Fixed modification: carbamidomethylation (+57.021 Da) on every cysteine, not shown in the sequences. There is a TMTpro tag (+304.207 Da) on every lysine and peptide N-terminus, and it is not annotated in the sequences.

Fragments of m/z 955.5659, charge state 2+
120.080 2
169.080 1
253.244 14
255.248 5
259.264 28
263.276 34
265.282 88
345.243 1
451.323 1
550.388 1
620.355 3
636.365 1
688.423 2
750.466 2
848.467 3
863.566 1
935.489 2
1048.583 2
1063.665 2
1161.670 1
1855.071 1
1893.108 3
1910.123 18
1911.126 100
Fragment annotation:
y1 +K: 451.323
y2 +V: 550.388
y4 +AE: 750.466
y7 +SII: 1063.665
b3 +SLD: 620.355
Suggested sequence: SLDLNSIIAEVK 90%
Formula: C73[13C]14H150N16[15N]4O26; Calculated monoisotopic mass: 1909.1381 Da; Error: -10.9 ppm; Backbone bonds with an ion: 5 of 11; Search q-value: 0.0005; Neutral mass: 1909.117 Da; Order not fixed by the main ion series: S1-D3, L4-N5, S6-I8, A9-E10

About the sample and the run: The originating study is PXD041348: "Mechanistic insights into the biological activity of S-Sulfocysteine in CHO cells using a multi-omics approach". Organism(s): Cricetulus griseus. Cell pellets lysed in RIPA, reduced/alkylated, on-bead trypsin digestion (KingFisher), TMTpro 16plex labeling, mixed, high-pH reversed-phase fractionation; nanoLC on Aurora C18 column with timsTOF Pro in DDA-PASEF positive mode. Experimental condition: run type: fraction series; strain: CHO-K1 GS; material: cells; extract: tryptic peptides, high pH reversed-phase fraction; fraction: fraction 3. Digest: trypsin. The instrument used was timsTOF Pro.